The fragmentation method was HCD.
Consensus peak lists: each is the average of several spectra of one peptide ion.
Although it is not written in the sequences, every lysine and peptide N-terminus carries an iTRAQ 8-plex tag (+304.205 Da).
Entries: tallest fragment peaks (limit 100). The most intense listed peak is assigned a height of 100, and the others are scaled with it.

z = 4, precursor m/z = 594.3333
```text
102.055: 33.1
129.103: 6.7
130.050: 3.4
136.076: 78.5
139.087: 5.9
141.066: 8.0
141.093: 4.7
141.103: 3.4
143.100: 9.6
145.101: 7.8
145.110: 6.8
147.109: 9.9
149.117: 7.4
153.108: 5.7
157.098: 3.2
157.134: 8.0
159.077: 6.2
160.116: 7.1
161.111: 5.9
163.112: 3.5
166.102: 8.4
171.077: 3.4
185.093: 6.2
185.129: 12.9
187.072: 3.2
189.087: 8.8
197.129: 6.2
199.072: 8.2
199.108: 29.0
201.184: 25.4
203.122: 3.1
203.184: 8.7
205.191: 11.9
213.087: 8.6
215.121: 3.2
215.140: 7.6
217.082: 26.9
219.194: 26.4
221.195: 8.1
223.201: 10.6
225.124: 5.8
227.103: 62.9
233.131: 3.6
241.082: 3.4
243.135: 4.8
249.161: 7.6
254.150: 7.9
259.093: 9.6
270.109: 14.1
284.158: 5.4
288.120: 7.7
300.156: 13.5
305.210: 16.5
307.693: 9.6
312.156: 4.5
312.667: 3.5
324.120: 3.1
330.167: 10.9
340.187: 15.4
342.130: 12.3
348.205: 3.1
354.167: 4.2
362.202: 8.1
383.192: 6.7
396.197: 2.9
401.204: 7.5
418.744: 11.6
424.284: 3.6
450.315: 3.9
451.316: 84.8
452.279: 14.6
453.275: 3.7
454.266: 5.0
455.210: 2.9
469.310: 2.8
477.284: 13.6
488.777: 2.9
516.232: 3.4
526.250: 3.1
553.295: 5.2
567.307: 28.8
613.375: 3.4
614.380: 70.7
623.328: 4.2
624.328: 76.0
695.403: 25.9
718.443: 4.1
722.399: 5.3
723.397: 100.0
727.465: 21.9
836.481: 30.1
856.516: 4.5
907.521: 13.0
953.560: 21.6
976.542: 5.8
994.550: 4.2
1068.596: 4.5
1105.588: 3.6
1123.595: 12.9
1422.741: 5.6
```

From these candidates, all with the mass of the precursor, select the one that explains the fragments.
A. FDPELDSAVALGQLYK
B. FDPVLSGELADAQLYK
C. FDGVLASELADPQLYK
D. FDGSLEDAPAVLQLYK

Which one? C, FDGVLASELADPQLYK.

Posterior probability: 99%
Labelled peaks:
immonium E: 102.055
internal GV-CO: 129.103
immonium Y: 136.076
internal AS-H2O: 141.066
internal GV: 157.098
internal LA-CO: 157.134
internal AS: 159.077
internal DP-CO: 185.093
internal LA: 185.129
internal AD: 187.072
internal SE-CO: 189.087
internal SE-H2O: 199.072
internal DP: 213.087
internal EL-CO: 215.140
internal SE: 217.082
internal EL-H2O: 225.124
internal EL: 243.135
internal ASE-H2O: 270.109
internal ASE: 288.120
internal LAD: 300.156
cleaved tag: 305.210
y2^2: 307.693
internal SEL-H2O: 312.156
internal SEL: 330.167
internal LASE: 401.204
a1: 424.284
y1: 451.316
b1: 452.279
b1 13C: 453.275
b2: 567.307
y2: 614.380
b3: 624.328
a4: 695.403
b4: 723.397
y3: 727.465
b5: 836.481
b6: 907.521
b7-H2O: 976.542
b7: 994.550
b8-H2O: 1105.588
b8: 1123.595
b11: 1422.741